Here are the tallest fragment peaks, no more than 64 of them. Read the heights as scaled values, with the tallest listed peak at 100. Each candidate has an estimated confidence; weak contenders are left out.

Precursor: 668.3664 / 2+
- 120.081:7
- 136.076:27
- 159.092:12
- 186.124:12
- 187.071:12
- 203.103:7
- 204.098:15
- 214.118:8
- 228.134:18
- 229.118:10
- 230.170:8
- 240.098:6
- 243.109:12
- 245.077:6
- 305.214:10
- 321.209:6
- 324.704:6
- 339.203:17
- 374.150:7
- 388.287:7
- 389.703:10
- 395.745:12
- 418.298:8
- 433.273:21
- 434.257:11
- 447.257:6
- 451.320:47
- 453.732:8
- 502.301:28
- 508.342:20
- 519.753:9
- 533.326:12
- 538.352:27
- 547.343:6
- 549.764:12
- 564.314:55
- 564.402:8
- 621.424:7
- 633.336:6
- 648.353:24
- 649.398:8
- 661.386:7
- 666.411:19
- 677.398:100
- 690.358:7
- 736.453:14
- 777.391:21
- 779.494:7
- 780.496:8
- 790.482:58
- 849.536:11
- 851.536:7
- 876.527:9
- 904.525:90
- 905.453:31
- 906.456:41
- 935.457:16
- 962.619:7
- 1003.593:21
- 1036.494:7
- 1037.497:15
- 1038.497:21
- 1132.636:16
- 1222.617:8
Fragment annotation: [(204.098, "y2 +AN"), (433.273, "b1 +(tmtpro)-Q"), (564.314, "b2 +M"), (677.398, "b3 +L"), (790.482, "b4 +L"), (904.525, "b5 +N"), (1003.593, "b6 +V"), (1132.636, "b7 +E"), (187.071, "y2-NH3"), (649.398, "a3"), (876.527, "a5"), (305.214, "intact tag")]
Peptide candidates:
1. (tmtpro)-QMLLNVEAN - 99%
Modified residues: a TMTpro tag on the N-terminus; Elemental formula: C51[13C]7H99N13[15N]2O18S; Calculated monoisotopic mass: 1334.7189 Da; Intensity explained: 38%; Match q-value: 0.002; Protein: Fibronectin type III and SPRY domain-containing protein 1 (Fsd1, Q7TPM6); Position in protein: 31-39; Protein's organism: Mus musculus; Measured neutral mass: 1334.718 Da; Cleavage: one end was not made by the enzyme; Residues the ladder does not order: A8-N9

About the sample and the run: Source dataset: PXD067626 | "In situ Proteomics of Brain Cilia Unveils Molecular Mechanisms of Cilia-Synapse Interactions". This one is from Mus musculus. Proteolysis was carried out with trypsin. Fragmentation mode: HCD.